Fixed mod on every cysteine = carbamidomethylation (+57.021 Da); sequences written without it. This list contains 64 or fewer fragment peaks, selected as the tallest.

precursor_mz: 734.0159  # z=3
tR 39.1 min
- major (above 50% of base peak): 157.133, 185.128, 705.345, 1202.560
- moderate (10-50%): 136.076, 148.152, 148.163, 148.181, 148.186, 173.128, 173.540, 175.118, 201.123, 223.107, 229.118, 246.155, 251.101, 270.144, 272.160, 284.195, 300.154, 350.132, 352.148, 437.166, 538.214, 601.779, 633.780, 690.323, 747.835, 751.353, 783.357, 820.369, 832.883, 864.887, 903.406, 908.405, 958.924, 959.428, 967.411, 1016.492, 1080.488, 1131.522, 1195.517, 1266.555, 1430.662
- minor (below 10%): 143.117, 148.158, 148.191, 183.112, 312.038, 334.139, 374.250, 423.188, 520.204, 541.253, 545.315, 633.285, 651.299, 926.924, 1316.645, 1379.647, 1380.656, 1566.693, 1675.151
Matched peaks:
175.118: y1
246.155: y2
374.250: y3
545.315: y5
705.345: y6
820.369: y7
967.411: y8
1080.488: y9
1195.517: y10
1266.555: y11
633.780: y11(2+)
1379.647: y12
690.323: y12(2+)
747.835: y13(2+)
783.357: y14(2+)
864.887: y15(2+)
908.405: y16(2+)
958.924: y17(2+)
185.128: b2
284.195: b3
1380.656: b13
903.406: y8-CH4SO
1016.492: y9-CH4SO
1131.522: y10-CH4SO
1202.560: y11-CH4SO
601.779: y11-CH4SO(2+)
1430.662: y13-CH4SO
751.353: y14-CH4SO(2+)
832.883: y15-CH4SO(2+)
926.924: y17-CH4SO(2+)
157.133: a2
173.128: VT-CO internal
183.112: VT-H2O internal
201.123: VT internal
223.107: SY-CO internal
229.118: DI internal
251.101: SY internal
272.160: AVT internal
300.154: ADI internal
334.139: TSY-H2O internal
350.132: YAD internal
352.148: TSY internal
423.188: TSYA internal
437.166: SYAD internal
136.076: imm Y
959.428: y17(2+) iso1
Peptide: LAVTSYADIADLM[Oxidation]DCGNKAR (confidence 0.99)
Chemical formula: C91H150N26O33S2
Precursor error: -1.9 ppm
Share of listed intensity explained: 82%
Bond coverage: 17 of 19
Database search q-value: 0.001
Organism: Homo sapiens

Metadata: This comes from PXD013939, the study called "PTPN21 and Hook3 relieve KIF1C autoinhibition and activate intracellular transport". Species of origin: Homo sapiens. Recorded for this sample: material: purified recombinant KIF1C-GFP; treatment: none (KIF1C alone); salt: 150 mM NaCl. Protease for the digest: trypsin. Spectra were acquired on Orbitrap Fusion.